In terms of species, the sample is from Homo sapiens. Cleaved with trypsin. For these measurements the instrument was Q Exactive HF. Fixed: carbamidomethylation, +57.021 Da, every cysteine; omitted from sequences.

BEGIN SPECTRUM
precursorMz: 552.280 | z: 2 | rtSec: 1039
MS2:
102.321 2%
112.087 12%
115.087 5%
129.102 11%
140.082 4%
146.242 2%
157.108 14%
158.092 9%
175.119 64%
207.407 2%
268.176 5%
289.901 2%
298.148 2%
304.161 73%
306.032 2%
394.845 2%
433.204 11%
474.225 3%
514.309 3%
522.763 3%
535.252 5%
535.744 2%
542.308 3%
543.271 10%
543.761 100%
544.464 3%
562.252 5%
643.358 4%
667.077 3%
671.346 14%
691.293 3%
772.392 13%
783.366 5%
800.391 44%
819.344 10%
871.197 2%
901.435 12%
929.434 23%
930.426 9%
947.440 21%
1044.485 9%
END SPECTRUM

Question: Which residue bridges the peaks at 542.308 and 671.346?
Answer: The residue matching the gap of 129.038 is glutamate (E), residue mass 129.043.

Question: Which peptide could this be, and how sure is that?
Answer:
1) RKQEEEER - 90%

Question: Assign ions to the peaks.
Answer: R-NH3 immonium 112.087 | y1-H2O 157.108 | y1-NH3 158.092 | y1 175.119 | b2-NH3 268.176 | y2 304.161 | y3 433.204 | y7++ 474.225 | a4 514.309 | b4 542.308 | parent-H2O++ 543.271 | parent-NH3++ 543.761 | y4 562.252 | b5 671.346 | y5 691.293 | a6 772.392 | b6-NH3 783.366 | b6 800.391 | y6 819.344 | a7 901.435 | b7 929.434 | y7-NH3 930.426 | y7 947.440

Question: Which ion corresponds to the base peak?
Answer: The peak at m/z 543.761 is the ion parent-NH3++, which here means the whole peptide after loss of ammonia.

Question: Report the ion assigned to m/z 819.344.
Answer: The ion y6 accounts for m/z 819.344: the last 6 residues (QEEEER), charge 1+.

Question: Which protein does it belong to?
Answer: Unconventional myosin-VI (MYO6, Q9UM54), residues 964 to 971.